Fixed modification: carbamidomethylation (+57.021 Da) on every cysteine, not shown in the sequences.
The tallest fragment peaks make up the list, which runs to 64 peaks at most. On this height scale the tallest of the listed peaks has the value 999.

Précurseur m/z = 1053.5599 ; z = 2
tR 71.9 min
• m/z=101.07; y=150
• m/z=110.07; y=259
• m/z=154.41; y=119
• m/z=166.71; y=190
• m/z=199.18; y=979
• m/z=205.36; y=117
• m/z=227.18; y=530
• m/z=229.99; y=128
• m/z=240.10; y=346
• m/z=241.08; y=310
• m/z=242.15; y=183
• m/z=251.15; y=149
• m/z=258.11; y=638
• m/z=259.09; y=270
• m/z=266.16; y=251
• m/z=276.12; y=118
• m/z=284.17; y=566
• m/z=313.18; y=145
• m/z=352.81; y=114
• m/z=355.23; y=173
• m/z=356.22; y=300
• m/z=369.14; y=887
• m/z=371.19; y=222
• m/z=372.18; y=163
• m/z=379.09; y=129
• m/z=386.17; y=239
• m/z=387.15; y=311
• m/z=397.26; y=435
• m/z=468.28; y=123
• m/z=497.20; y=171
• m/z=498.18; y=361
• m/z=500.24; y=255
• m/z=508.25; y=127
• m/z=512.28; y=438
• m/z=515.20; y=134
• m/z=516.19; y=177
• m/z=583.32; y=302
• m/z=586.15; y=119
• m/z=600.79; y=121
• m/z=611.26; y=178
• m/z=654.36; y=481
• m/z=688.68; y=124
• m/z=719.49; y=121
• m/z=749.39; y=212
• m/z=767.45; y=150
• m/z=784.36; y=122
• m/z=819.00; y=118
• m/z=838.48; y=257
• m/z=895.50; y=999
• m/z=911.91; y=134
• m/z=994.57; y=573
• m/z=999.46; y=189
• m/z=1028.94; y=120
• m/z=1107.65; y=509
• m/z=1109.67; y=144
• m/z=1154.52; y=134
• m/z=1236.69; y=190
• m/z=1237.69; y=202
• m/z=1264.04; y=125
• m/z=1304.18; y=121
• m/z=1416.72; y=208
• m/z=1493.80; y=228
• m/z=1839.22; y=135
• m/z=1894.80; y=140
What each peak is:
284.17: y2
397.26: y3
512.28: y4
583.32: y5
654.36: y6
767.45: y7
838.48: y8
895.50: y9
994.57: y10
1107.65: y11
1236.69: y12
1493.80: y14
227.18: b2
356.22: b3
999.46: b8
266.16: y2-H2O
199.18: a2
240.10: int(EQ-H2O)
241.08: int(Q[Deamidated]E-H2O)
242.15: int(GAL)
251.15: int(LH)
258.11: int(EQ)
259.09: int(Q[Deamidated]E)
313.18: int(GALA)
369.14: int(Q[Deamidated]EQ-H2O)
371.19: int(QEL)
372.18: int(IQ[Deamidated]E)
386.17: int(QEQ)
387.15: int(Q[Deamidated]EQ)
500.24: int(IQ[Deamidated]EQ)
516.19: int(Q[Deamidated]EQE)
101.07: imm Q
110.07: imm H
1237.69: y12 13C
Plausible peptides:
* LIQ[Deamidated]EQEQELVGALAADLHK	moderate, 75%
* LIQEQ[Deamidated]EQELVGALAADLHK	very low, 20%
The site of the modification is ambiguous.
Protein: Aldehyde dehydrogenase, dimeric NADP-preferring (ALDH3A1, P30838)
Organism: Homo sapiens
Precursor neutral mass: 2105.105 Da

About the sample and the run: Biological source: Homo sapiens. Sample details: clinical group: histologically normal; time: adult; material: esophagus; extract: basic reversed-phase peptide fractionation; method: basic reversed-phase fractionation, LTQ Orbitrap Velos; fraction: 23. Digestion of the proteins employed trypsin. Frag. method: HCD.